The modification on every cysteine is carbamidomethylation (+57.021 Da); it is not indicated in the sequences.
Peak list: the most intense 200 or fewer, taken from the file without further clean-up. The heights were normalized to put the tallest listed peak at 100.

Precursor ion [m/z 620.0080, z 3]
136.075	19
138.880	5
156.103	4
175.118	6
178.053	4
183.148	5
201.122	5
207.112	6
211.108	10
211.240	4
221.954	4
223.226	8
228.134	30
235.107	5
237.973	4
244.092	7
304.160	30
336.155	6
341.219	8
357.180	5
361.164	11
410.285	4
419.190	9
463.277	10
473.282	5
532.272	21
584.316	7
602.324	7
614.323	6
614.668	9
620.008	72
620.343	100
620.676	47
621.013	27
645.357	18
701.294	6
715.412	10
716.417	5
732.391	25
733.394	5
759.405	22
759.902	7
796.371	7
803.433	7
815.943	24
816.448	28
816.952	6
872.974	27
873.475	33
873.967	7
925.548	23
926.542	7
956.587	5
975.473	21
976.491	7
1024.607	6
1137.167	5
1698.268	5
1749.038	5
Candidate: INLVQDLVPILEQVAR + a calcium ion in place of two protons (+37.947 Da) (site open) (confidence 90%)
Protein: Chaperonin GroEL 1 (groEL1, Q05972)
Residues: 226-241
Observed mass: 1857.002 Da
Marked peaks: y1 175.118, b2-NH3 211.108, b2 228.134, b3 341.219, EQV internal 357.180, y8++ 463.277, y4 473.282, y5-H2O 584.316, y5 602.324, precursor-NH3+++ 614.323, precursor+++ 620.008, precursor+++ isotope 620.343, precursor+++ 2nd isotope 620.676, precursor+++ 3rd isotope 621.013, y6 715.412, y6 isotope 716.417, y13++ 759.405, y13++ isotope 759.902, y14++ 815.943, y14++ isotope 816.448, y14++ 2nd isotope 816.952, y15++ 872.974, y15++ isotope 873.475, y8 925.548, y9 1024.607

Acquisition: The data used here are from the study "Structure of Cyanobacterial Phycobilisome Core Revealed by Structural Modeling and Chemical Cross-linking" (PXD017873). The sample was taken from Synechocystis sp. PCC 6803 substr. GT-S. Conditions of this sample: treatment: BS3 chemical cross-linking. Enzymatic digestion was performed using trypsin. The peptides were measured on Q Exactive HF.